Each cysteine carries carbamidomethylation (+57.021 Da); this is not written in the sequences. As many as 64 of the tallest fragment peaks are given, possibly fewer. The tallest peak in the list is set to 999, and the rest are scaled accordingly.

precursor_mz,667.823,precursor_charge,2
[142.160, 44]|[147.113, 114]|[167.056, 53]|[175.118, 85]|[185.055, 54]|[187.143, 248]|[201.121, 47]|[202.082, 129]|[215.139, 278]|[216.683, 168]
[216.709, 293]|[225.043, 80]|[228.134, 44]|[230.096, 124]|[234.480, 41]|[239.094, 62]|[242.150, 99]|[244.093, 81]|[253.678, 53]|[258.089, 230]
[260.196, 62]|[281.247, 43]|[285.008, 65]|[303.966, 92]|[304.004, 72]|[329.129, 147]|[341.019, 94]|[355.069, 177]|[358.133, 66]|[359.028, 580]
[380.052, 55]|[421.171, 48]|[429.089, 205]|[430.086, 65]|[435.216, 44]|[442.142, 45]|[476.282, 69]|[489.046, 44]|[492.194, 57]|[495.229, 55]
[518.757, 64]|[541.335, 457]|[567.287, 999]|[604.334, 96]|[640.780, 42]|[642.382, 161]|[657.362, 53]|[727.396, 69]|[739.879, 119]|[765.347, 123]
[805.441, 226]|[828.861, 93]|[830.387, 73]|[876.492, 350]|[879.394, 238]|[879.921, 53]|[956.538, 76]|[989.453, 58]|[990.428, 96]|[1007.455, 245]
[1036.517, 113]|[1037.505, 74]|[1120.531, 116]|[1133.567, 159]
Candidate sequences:
- SNPCAYTPPSLK 0.99
Modified residues: only the fixed ones
Calculated monoisotopic mass: 1333.6336 Da
Bonds covered: 8 of 11
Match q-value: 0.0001
Protein: Protein phosphatase 1 regulatory subunit 1B (PPP1R1B, P07516)
Protein's organism: Bos taurus
Measured neutral mass: 1333.631 Da
Residues whose order the peaks leave open: S1-N2, P8-S10
Fragment matches: {"567.287": "y10++", "541.335": "y5", "876.492": "y8", "805.441": "y7", "642.382": "y6", "1133.567": "y10", "329.129": "int. PCA", "202.082": "b2", "147.113": "y1", "1036.517": "y9", "518.757": "y9++", "260.196": "y2", "492.194": "int. PCAY", "185.055": "b2-NH3", "442.142": "b4-NH3"}

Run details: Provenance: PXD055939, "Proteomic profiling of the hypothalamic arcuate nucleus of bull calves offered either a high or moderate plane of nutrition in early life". Sample origin: Bos taurus. Recorded for this sample: material: hypothalamic arcuate nucleus. Digestion enzyme: trypsin. Acquired on Q Exactive HF with HCD.